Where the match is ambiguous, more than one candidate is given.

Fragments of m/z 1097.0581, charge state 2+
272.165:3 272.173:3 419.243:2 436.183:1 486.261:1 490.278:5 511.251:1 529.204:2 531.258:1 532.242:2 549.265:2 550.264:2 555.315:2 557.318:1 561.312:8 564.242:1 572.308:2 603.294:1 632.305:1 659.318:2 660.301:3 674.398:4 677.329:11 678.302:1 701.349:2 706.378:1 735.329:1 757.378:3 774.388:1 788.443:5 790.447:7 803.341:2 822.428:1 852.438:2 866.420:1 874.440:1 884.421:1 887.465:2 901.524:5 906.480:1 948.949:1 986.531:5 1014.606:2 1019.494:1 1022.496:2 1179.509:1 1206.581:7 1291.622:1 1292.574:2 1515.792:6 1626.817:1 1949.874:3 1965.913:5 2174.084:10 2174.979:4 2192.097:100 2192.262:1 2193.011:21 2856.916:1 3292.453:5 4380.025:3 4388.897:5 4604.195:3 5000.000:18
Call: LLAEQSDC[Carbamidomethyl]DFILNIAAFPR (prob. 90%)
Calculated monoisotopic mass: 2192.0936 Da | Intensity explained: 15% | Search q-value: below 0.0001 | Stretches of unproven order: L1-Q5, S6-D7, C8-F10, P18-R19
Fragment ions: 272.173: y2, 419.243: y3, 490.278: y4, 555.315: b5, 561.312: y5, 674.398: y6, 757.378: b7, 788.443: y7, 901.524: y8, 1014.606: y9, 1179.509: b10, 1292.574: b11, 1949.874: y17-17

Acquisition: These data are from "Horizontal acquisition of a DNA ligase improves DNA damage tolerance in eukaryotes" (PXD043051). The origin of the sample is Adineta vaga. Recorded for this sample: material: whole animal soluble protein extract. Proteins were proteolysed with trypsin. The instrument used was timsTOF Pro.